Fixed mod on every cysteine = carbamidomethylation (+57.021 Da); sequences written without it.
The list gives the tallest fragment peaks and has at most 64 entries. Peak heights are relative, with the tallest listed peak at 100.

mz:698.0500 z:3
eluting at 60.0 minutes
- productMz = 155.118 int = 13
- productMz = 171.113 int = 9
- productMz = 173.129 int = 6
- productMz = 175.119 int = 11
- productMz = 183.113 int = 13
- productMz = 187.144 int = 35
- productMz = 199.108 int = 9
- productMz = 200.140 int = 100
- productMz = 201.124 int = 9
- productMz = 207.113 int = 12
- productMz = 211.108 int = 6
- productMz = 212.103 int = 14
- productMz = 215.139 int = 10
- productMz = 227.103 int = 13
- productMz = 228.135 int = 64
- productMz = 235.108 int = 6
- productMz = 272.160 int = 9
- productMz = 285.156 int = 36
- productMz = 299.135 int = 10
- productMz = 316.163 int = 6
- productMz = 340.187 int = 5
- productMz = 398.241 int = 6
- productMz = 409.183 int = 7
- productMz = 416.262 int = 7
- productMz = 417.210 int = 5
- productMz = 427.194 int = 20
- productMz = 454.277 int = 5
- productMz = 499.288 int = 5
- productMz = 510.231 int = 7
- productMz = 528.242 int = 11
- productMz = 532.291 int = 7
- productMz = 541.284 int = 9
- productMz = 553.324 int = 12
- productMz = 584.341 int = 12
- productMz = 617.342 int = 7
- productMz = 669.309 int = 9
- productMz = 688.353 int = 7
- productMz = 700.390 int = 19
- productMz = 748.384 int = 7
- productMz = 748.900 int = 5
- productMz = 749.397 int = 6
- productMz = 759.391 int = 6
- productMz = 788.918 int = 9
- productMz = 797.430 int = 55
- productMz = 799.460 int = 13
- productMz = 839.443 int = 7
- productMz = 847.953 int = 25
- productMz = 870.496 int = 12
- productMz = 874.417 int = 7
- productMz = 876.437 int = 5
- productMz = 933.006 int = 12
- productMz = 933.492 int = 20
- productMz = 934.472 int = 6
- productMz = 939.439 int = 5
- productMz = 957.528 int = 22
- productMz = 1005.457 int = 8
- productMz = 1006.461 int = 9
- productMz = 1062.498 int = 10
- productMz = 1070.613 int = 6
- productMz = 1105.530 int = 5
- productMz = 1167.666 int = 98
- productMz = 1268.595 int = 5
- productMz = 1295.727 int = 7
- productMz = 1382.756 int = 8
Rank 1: NIGITPNSQPLSAVFHQLR
ID confidence: 99%
Mods: none; Chemical formula: C93H150N28O27; Monoisotopic mass: 2091.1225 Da; Precursor error: +2.7 ppm; Matched intensity: 72%; Bonds covered: 16 of 18; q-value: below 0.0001; Organism: Photorhabdus laumondii; Observed mass: 2091.128 Da; Stretches of unproven order: N1-I2, Q17-L18
Fragment matches:
- internal-IG, 171.113
- internal-LS-CO, 173.129
- y(1), 175.119
- internal-LS-H2O, 183.113
- internal-IT-CO, 187.144
- internal-TP, 199.108
- a(2), 200.140
- internal-LS, 201.124
- b(2)-NH3, 211.108
- internal-PN, 212.103
- internal-IT, 215.139
- b(2), 228.135
- internal-GIT, 272.160
- b(3), 285.156
- internal-PNS, 299.135
- b(4), 398.241
- y(3), 416.262
- internal-PNSQ, 427.194
- b(5), 499.288
- y(4), 553.324
- y(10)++, 584.341
- y(5), 700.390
- y(13)++, 748.900
- y(13)++ isotope, 749.397
- y(14)-NH3++, 788.918
- y(6), 799.460
- y(15)-NH3++, 839.443
- y(15)++, 847.953
- y(7), 870.496
- y(17)++, 933.006
- y(17)++ isotope, 933.492
- y(8), 957.528
- y(9), 1070.613
- y(10), 1167.666
- y(11), 1295.727
- y(12), 1382.756
Probably co-isolated: YASLCDIYVMDAFGTAHR, charge 3, m/z 697.32; its peaks: b(2) 235.108, y(5) 541.284, y(6) 688.353, y(7) 759.391, y(8) 874.417, y(9) 1005.457

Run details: This one is from Photorhabdus laumondii. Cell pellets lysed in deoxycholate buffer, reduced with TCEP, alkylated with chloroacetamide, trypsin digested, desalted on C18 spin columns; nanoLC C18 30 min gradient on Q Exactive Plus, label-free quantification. Peptides were produced with trypsin as the protease.